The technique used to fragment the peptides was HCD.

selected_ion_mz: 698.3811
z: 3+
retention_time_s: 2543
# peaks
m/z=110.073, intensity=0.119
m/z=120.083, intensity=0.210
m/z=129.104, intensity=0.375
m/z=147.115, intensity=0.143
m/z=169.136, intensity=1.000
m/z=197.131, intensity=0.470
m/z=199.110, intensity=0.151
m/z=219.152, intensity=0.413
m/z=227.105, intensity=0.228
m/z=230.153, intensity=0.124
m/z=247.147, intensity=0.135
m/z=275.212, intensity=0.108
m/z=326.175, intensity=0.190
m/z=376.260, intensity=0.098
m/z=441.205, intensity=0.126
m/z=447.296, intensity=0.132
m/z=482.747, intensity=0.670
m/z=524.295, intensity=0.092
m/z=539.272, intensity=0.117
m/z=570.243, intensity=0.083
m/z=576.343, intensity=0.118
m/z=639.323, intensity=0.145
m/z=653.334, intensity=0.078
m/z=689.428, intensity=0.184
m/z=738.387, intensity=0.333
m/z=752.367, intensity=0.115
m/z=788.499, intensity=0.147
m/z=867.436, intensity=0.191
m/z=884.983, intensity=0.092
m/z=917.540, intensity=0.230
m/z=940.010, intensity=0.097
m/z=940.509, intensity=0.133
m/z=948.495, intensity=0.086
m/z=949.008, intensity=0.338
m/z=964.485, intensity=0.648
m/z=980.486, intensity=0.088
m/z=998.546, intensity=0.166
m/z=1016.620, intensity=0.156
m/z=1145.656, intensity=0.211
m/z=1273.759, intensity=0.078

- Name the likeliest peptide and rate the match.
  PVEDELHKEVEVIEATKK
Estimated probability: 99%
Lower-ranked matches: -

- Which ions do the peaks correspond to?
  imm H at 110.073, y1-H2O at 129.104, y1 at 147.115, a2 at 169.136, b2 at 197.131, internal TK at 230.153, y2 at 275.212, b3 at 326.175, y3 at 376.260, b4 at 441.205, y4 at 447.296, b9²⁺ at 539.272, b5 at 570.243, y5 at 576.343, b11²⁺ at 653.334, y6 at 689.428, y7 at 788.499, y8 at 917.540, y16-H2O²⁺ at 940.010, y16-H2O²⁺+i at 940.509, b8 at 948.495, y16²⁺ at 949.008, y17²⁺ at 998.546, y9 at 1016.620, y10 at 1145.656, y11 at 1273.759

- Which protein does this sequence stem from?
  Tektin-2 (TEKT2, Q9UIF3), residues 132 to 149.

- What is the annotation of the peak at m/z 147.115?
  For m/z 147.115, the assignment is y1: the last residue (K), charge 1+.

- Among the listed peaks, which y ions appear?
  y1, y2, y3, y4, y5, y6, y7, y8, y9, y10, y11, y16 and y17.

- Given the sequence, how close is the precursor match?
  +7.8 ppm, based on a calculated m/z of 698.3757.